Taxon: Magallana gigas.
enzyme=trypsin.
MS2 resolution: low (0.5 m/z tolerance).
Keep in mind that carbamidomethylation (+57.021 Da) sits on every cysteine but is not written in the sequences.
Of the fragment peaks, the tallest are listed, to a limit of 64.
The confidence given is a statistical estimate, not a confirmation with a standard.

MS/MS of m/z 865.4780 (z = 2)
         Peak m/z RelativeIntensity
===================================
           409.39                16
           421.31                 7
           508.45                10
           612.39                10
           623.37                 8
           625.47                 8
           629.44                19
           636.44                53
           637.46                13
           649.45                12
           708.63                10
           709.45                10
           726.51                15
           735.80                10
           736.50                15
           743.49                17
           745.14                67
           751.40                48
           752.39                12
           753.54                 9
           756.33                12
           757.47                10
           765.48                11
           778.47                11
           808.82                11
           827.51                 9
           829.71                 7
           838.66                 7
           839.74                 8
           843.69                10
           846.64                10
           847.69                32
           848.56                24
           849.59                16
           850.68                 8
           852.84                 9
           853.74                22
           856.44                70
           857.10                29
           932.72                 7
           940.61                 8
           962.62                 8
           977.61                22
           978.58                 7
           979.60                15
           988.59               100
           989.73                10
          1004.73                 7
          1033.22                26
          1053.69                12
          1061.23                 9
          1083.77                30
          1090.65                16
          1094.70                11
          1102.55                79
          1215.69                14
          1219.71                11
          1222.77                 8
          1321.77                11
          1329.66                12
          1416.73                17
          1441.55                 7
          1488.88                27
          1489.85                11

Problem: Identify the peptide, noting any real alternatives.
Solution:
  QLPTAELLLDGAVAYR (99%)

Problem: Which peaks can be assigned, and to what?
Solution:
| m/z | ion |
|---|---|
| 409.39 | y3+ |
| 508.45 | y4+ |
| 612.39 | a6+ |
| 623.37 | b6-NH3+ |
| 636.44 | y6+ |
| 637.46 | y6+ 13C |
| 736.50 | b7-NH3+ |
| 745.14 | y14++ |
| 751.40 | y7+ |
| 752.39 | y7+ 13C |
| 838.66 | a8+ |
| 856.44 | p-H2O++ |
| 962.62 | b9-NH3+ |
| 977.61 | y9+ |
| 978.58 | y9+ 13C |
| 979.60 | b9+ |
| 1090.65 | y10+ |
| 1094.70 | b10+ |
| 1219.71 | y11+ |
| 1222.77 | b12+ |
| 1321.77 | b13+ |
| 1488.88 | y14+ |
| 1489.85 | y14+ 13C |

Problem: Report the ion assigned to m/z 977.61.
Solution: m/z 977.61 is assigned as y9+, that is, the last 9 residues (LLDGAVAYR), charge 1+.